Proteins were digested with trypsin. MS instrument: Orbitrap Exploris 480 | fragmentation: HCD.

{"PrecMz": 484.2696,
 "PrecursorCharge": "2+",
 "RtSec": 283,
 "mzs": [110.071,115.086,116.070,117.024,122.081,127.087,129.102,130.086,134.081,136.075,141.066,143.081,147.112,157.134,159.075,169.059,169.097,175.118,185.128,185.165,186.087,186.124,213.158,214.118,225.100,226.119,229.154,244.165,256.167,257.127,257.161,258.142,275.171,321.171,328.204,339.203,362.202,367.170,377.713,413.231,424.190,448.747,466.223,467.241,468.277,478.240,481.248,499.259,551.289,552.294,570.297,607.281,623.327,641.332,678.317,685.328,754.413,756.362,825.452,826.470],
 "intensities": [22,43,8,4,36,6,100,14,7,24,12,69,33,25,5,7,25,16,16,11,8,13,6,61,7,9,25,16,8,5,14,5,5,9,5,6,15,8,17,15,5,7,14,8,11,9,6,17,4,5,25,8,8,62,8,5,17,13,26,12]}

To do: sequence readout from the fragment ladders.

The uncharged mass of the precursor at m/z 484.2696 (2+) is 966.525 Da.

y series, C-terminal residue first, counted from water plus a proton (19.018):
y1 147.112: +128.094 = K
y2 275.171: +128.059 = Q
y3 362.202: +87.031 = S
y4 499.259: +137.057 = H
y5 570.297: +71.038 = A
y6 641.332: +71.035 = A
y7 754.413: +113.081 = L/I
y8 825.452: +71.039 = A
Gap between the last y ion and the whole peptide (MH+): 142.08 = a mass that would fit A + A

b ions in order from the N-terminus, measured from a proton (1.007):
b2 143.081: +142.074 = a mass that would fit A + A
b3 214.118: +71.037 = A

Reading, N- to C-terminus: [142.074 Da]ALAAHSQK (unresolved stretches are given as masses). L = Leu or Ile.

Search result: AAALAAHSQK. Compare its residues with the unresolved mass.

142.074 Da is AA, whose residues add up to 142.074.
The peptide's calculated mass is 966.525 Da.

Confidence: near certain
Marked peaks: y1 147.112, y2 275.171, y3 362.202, y4 499.259, y5 570.297, y6 641.332, y6++ 321.171, y7 754.413, y7++ 377.713, y8 825.452, y8++ 413.231, y9++ 448.747, b2 143.081, b3 214.118, y1-H2O 129.102, y1-NH3 130.086, y2-H2O 257.161, y2-NH3 258.142, y4-H2O 481.248, y5-H2O 552.294, y6-H2O 623.327, a2 115.086, a3 186.124, internal AL-CO 157.134, internal AL 185.128, internal AAL 256.167, internal AAHS 367.170, internal AHSQ 424.190, immonium H 110.071